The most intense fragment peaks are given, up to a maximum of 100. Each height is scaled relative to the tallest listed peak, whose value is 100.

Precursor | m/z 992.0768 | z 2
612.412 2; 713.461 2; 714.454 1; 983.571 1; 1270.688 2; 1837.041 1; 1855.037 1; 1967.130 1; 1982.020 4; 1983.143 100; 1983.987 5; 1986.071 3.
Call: KKIELTPEINVDEILTK - 0.90
Mods: none
Calculated monoisotopic mass: 1982.1300 Da
Precursor mass error: +4.6 ppm
Explained intensity: 89%
Backbone bonds with an ion: 4 of 16
Source protein: Phosphoglucosamine mutase (glmM, A0A3M7TDI4)
Protein positions: 381-397
Organism: Chryseobacterium nematophagum
Stretches of unproven order: K2-L5, P7-T16
Fragment matches: 1270.688 [y11], 1855.037 [y16], 612.412 [b5], 713.461 [b6], 1837.041 [b16], 983.571 [p-NH3^2], 1983.143 [p]

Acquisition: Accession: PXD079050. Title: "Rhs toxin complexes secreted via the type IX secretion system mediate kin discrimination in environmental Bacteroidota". The biological material was derived from Chryseobacterium nematophagum. Proteins were cut into peptides with trypsin. Instrument: timsTOF HT.